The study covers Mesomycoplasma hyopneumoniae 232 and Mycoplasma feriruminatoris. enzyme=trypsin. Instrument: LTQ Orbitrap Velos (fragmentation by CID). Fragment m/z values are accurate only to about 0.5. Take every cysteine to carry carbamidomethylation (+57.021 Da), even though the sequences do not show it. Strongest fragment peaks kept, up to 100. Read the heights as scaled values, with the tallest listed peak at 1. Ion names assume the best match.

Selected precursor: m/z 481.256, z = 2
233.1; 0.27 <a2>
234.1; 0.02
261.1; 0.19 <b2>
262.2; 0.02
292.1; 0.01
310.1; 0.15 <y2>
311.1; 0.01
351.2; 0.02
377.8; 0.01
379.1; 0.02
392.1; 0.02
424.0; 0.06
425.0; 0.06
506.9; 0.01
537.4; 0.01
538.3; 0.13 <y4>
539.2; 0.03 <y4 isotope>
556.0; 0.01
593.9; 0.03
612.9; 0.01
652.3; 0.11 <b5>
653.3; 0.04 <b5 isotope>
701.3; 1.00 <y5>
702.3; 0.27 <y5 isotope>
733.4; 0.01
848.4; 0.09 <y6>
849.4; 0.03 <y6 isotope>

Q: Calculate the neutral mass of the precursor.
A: The neutral mass is 960.497 Da, from (m/z − 1.00728) × 2.

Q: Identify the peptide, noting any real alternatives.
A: LFYIDYK - 0.99

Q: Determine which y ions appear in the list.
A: y2, y4, y5 and y6.